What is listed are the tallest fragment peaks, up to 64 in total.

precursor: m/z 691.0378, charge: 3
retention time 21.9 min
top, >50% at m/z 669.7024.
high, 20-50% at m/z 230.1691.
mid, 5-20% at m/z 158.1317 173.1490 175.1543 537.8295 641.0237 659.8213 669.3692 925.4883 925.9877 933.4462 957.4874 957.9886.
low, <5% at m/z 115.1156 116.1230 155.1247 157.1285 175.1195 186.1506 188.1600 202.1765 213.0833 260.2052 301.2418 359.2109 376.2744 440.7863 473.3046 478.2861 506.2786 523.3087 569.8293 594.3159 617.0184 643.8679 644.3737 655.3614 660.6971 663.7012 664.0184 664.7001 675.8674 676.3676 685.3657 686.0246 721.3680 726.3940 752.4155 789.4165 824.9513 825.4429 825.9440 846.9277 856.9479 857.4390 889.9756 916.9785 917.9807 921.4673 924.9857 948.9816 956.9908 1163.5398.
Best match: [+229.1629]-EFNTPDEEM[+15.9949]K[+229.1629]K[+229.1629] - fairly high
Modifications: a TMT 6/10/11-plex tag on the N-terminus, oxidation on M9, a TMT 6/10/11-plex tag on K10 and a TMT 6/10/11-plex tag on K11
Elemental formula: C82[13C]12H150N17[15N]3O29S
Monoisotopic mass: 2070.0912 Da
Mass error: +0.2 ppm
Matched intensity: 53%
Annotation: 669.7024 -> p-CH4SO^3 | 230.1691 -> tag ion | 933.4462 -> b6 | 537.8295 -> y5-CH4SO^2 | 721.3680 -> b4 | 676.3676 -> y7^2+i | 569.8293 -> y5^2 | 506.2786 -> b2 | 644.3737 -> y7-CH4SO^2+i | 726.3940 -> y8^2 | 675.8674 -> y7^2 | 685.3657 -> p-NH3^3 | 824.9513 -> y10-CH4SO^2 | 643.8679 -> y7-CH4SO^2 | 856.9479 -> y10^2 | 440.7863 -> y3^2 | 359.2109 -> b1 | 376.2744 -> y1 | 478.2861 -> a2

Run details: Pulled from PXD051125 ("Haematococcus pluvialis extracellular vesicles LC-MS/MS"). The study profiles the proteins of extracellular vesicles isolated from the culture medium of the microalga Haematococcus pluvialis at three growth stages (green vegetative motile, green nonmotile, red nonmotile cyst), grown under high light and sodium acetate stress. Two biological replicates per stage were TMT-labelled, pooled, and fractionated by HPLC before LC-MS/MS. Conditions of this sample: organism: Haematococcus pluvialis; material: extracellular vesicles from culture medium; treatment: high light (350 µmol/m2/s) and sodium acetate (45 mM) stress; extract: exosome protein extraction kit, tryptic peptides; method: TMT labelling, HPLC fractionation, LC-MS/MS. Proteolysis: trypsin.